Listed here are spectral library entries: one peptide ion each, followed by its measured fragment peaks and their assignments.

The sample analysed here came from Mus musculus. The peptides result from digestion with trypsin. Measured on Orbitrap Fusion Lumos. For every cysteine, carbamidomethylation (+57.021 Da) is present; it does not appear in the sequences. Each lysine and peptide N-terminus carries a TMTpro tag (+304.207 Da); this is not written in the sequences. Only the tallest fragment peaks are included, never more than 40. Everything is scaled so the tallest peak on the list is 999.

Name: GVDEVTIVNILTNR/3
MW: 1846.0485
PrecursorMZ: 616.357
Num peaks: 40
120.081 93
136.076 71
175.119 114 y1
183.113 80
187.144 85
214.119 65 internal VN
230.170 84
272.135 56 y2-17
305.214 101 intact tag
327.203 57 internal IVN
362.236 56 b1
390.210 145 y3
404.283 108
418.299 65
451.320 227
461.304 153 b2
503.294 311 y4
503.351 109
517.367 66
533.325 53
576.331 435 b3
646.408 73
665.394 71
666.400 94
677.379 98 a4
705.374 999 b4
713.394 72 y6-17
730.420 557 y6
745.404 79
776.447 57 a5
779.482 101
804.442 324 b5
812.463 56 y7-17
829.488 591 y7
861.462 58
887.479 765 b6-18
905.489 449 b6
942.572 192 y8
1000.564 88 b7-18
1043.619 218 y9
ID confidence: 99%

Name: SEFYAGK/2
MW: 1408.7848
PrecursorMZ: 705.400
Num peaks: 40
110.071 518
120.081 384 imm(F)
136.075 535 imm(Y)
158.092 160
171.076 465
173.128 146
175.119 589
230.170 970
232.176 134
262.151 371
305.214 740 intact tag
323.225 241
361.198 277
363.141 442
364.251 221 a1
376.251 388
388.287 290
392.246 426 b1
451.320 432 y1
475.319 374
493.295 311 a2
508.342 544 y2
521.288 628 b2
538.292 203
564.331 230
579.378 293 y3
590.346 684
640.363 358 a3
668.357 582 b3
675.436 179
691.394 188
742.442 149 y4
803.426 265 a4
831.420 457 b4
835.448 216
889.504 147 y5
902.457 261 b5
964.490 237
1105.578 149
1253.667 999
ID confidence: 99%

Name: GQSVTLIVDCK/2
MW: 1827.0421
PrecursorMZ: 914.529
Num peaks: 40
110.071 140
175.119 173
213.087 205
230.170 744
232.176 205
270.108 280
305.214 532 intact tag
323.224 136
353.145 327
362.236 345 b1
371.156 180
388.288 181
390.303 148
447.256 300
451.320 476 y1
462.299 150 a2
482.188 186
490.294 401 b2
494.257 151
549.331 247 a3
577.326 771 b3
587.297 171
611.350 613 y2
648.400 267 a4
658.384 135 b4-18
676.394 703 b4
690.356 302
726.377 272 y3
749.448 131 a5
759.432 321 b5-18
777.389 711
777.442 999 b5
825.445 405 y4
872.516 313 b6-18
890.471 333
890.526 638 b6
938.528 315 y5
1003.611 346 b7
1217.705 152 b9
1673.923 133
ID confidence: 99%

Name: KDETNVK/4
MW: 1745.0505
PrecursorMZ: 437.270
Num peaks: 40
110.071 156
120.081 222
136.076 128
141.102 50
175.119 101
184.072 81
193.097 121
230.170 173
290.113 96
305.214 365 intact tag
322.241 43
323.225 69
376.251 62
388.287 144
392.246 45
418.298 42
419.257 63
426.275 45
450.317 53
451.320 999 y1
536.300 53
550.388 107 y2
582.397 44
647.404 47 y3-17
695.416 41
696.421 46
697.423 112
709.521 81 a1
737.516 190 b1
825.463 67
852.543 492 b2
953.591 117 a3
981.586 288 b3
1039.549 147
1054.638 63 a4
1064.623 104 b4-18
1082.634 101 b4
1168.681 47 a5
1196.676 136 b5
1745.151 159
ID confidence: 99%

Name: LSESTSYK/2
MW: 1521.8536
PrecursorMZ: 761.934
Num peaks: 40
110.071 78
175.119 81
230.170 427
232.177 95
248.194 56
304.230 67
305.214 454 intact tag
388.288 72
390.303 330 a1
418.298 473 b1
450.319 50
451.320 384 y1
505.330 141 b2
547.335 51
548.339 69
606.377 90 a3
614.383 178 y2
634.373 241 b3
649.348 55
701.415 171 y3
721.405 173 b4
729.921 58
802.462 68 y4
804.442 93 b5-18
822.452 144 b5
863.472 70
881.488 51 a6
889.495 143 y5
891.472 100 b6-18
909.482 120 b6
1044.553 80 a7
1054.534 67 b7-18
1072.543 68 b7
1105.567 161 y7
1218.651 55
1293.694 76
1302.712 52
1348.719 54
1362.718 212
1366.735 999
ID confidence: 99%